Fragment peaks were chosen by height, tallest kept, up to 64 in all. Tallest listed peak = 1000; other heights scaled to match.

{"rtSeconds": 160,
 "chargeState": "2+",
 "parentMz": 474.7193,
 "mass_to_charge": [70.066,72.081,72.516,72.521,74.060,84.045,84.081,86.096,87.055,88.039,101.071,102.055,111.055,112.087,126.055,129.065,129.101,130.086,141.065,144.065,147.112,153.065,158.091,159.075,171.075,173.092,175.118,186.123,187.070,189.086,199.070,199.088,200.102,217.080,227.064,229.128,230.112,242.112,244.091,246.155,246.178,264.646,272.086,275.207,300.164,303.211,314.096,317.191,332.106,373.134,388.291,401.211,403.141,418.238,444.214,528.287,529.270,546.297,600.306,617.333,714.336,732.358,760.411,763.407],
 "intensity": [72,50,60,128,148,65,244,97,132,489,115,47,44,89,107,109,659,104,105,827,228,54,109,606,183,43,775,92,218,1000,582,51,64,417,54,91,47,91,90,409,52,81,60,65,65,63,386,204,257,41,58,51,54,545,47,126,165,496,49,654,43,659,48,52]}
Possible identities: {"DTDAQTAAR": "almost certain, 99%"}
PTMs: none
Formula: C36H61N13O17
Monoisotopic mass: 947.4308 Da
Cleavages seen: 7 of 8
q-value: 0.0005
Protein match: CBS domain-containing protein (NITMOv2_1775, A0A0K2GB69)
Position in protein: 20-28
Measured neutral mass: 947.424 Da
Peak assignments: 175.12 y1 +R, 246.16 y2 +A, 317.19 y3 +A, 418.24 y4 +T, 546.30 y5 +Q, 617.33 y6 +A, 732.36 y7 +D, 217.08 b2 +DT, 332.11 b3 +D, 403.14 b4 +A, 158.09 y1-17, 229.13 y2-17, 300.16 y3-17, 401.21 y4-17, 528.29 y5-18, 529.27 y5-17, 264.65 y5-18(2+), 600.31 y6-17, 199.07 b2-18, 314.10 b3-18, 88.04 a1, 189.09 a2, 159.08 int(DA-28), 173.09 int(TA), 187.07 int(DA), 200.10 int(AQ), 230.11 int(QT), 74.06 imm(T), 84.05 imm(Q-17), 101.07 imm(Q), 112.09 imm(R-17)

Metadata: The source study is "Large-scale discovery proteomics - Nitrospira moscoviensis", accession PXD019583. The specimen is from Nitrospira moscoviensis. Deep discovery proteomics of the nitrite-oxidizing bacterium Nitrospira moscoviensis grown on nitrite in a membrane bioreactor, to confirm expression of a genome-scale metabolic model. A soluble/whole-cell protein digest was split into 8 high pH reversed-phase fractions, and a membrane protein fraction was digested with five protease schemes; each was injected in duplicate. Sample details: run type: fraction series; strain: M-1; genome: NZ_CP011801.1; material: cells; medium: NOB mineral salts medium with nitrite; setting: membrane bioreactor, steady state; extract: soluble protein fraction, high pH reversed-phase fractionated; fraction: high pH fraction 1. The digestion used trypsin. Run on Q Exactive.